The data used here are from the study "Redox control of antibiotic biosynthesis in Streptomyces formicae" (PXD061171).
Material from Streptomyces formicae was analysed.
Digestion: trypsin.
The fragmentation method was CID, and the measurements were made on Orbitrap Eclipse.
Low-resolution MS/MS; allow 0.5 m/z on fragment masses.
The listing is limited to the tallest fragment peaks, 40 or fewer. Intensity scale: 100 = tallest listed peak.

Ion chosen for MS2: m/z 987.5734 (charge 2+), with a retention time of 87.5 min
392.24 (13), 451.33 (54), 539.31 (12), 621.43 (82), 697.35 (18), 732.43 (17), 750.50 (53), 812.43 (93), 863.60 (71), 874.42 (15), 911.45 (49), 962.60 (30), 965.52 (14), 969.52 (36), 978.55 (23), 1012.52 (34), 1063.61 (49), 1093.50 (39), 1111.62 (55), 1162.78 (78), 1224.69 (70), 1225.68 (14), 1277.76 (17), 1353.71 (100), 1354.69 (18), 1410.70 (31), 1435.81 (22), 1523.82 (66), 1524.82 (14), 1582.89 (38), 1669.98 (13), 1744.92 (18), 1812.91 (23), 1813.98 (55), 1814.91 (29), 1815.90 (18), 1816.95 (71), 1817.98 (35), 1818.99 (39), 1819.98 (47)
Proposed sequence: (+304.21)-SFGTDVTVIEGLK(+304.21) [99%]
PTMs: a TMTpro tag on the N-terminus and a TMTpro tag on K13 | Chemical formula: C77[13C]14H150N16[15N]4O27 | Mass error: -0.4 ppm | Intensity explained: 74% | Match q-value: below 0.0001 | Protein match: Dihydrolipoyl dehydrogenase (KY5_2165, A0A291Q6R6) | Position in protein: 193-205 | Organism: Streptomyces formicae | Precursor neutral mass: 1973.132 Da | Order not fixed by the main ion series: G3-T4
What each peak is:
392.24 13 b1
451.33 54 y1
539.31 12 b2
621.43 82 y3
697.35 18 b4
732.43 17 y4-H2O
750.50 53 y4
812.43 93 b5
863.60 71 y5
874.42 15 unknown
911.45 49 b6
962.60 30 y6
965.52 14 unknown
969.52 36 unknown
978.55 23 precursor-H2O++
1012.52 34 b7
1063.61 49 y7
1093.50 39 b8-H2O
1111.62 55 b8
1162.78 78 y8
1224.69 70 b9
1225.68 14 b9 iso1
1277.76 17 y9
1353.71 100 b10
1354.69 18 b10 iso1
1410.70 31 b11
1435.81 22 y11
1523.82 66 b12
1524.82 14 b12 iso1
1582.89 38 y12
1669.98 13 unknown
1744.92 18 unknown
1812.91 23 unknown
1813.98 55 unknown
1814.91 29 unknown
1815.90 18 unknown
1816.95 71 unknown
1817.98 35 unknown
1818.99 39 unknown
1819.98 47 unknown